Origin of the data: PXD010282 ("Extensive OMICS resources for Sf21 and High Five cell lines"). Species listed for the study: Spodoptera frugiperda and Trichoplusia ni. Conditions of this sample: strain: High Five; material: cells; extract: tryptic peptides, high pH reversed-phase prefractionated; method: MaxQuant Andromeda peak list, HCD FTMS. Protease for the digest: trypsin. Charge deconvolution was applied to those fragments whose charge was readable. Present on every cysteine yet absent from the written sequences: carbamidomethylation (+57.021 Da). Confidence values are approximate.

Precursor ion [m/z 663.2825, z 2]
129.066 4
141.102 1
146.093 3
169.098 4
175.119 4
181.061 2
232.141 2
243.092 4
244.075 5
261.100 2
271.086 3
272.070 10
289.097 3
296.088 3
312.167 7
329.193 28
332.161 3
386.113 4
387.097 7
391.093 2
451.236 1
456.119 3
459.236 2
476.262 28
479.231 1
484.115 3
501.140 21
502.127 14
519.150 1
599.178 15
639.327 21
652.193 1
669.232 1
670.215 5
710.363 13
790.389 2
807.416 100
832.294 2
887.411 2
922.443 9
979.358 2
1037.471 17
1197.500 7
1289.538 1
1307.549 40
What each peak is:
- 175.12: y1
- 232.14: y2
- 329.19: y3
- 476.26: y4
- 639.33: y5
- 710.36: y6
- 807.42: y7
- 922.44: y8
- 1037.47: y9
- 1197.50: y10
- 289.10: b2
- 519.15: b4
- 312.17: y3-NH3
- 459.24: y4-NH3
- 790.39: y7-NH3
- 271.09: b2-H2O
- 272.07: b2-NH3
- 386.11: b3-H2O
- 387.10: b3-NH3
- 501.14: b4-H2O
- 502.13: b4-NH3
- 599.18: b5-NH3
- 669.23: b6-H2O
- 670.22: b6-NH3
- 832.29: b7-H2O
- 979.36: b8-H2O
- 261.10: a2
- 141.10: int. PA-CO
- 169.10: int. PA
- 332.16: int. PAY
- 391.09: int. CDD
- 479.23: int. PAYF
Peptide call: QCDDPAYFPGR, probability 99%
Modified residues: only the fixed ones | Elemental formula: C57H80N16O19S | Error: -0.1 ppm | Matched intensity: 82% | Cleavages seen: 10 of 10 | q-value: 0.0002 | From protein: Phenylalanine--tRNA ligase beta subunit (LOC113507104, A0A7E5WY30) | Location: 533-543 | Species: Trichoplusia ni | Order not shown by the fragments: none